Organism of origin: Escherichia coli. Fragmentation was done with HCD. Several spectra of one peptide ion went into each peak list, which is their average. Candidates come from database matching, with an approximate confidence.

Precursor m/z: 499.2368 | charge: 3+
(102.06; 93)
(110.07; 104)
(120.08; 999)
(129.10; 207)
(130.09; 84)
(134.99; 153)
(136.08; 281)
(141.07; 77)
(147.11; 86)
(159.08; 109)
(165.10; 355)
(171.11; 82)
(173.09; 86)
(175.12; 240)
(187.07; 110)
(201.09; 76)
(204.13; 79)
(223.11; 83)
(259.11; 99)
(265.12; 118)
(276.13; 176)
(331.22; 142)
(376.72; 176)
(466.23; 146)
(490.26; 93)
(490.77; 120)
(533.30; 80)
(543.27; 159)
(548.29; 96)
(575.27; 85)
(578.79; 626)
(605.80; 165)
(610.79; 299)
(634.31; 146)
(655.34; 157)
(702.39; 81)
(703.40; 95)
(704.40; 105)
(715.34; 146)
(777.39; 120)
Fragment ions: 120.08 = imm F, 175.12 = y1, 259.11 = b2-17, 276.13 = b2, 331.22 = y2, 466.23 = y8(2+), 543.27 = y4-18, 575.27 = y10(2+), 578.79 = y11-64(2+), 610.79 = y11(2+)
Ranked matches:
  FQAAM[Oxidation]LAADDDRR, probability 90%
Chemical formula: C61H98N20O22S; Share of listed intensity explained: 44%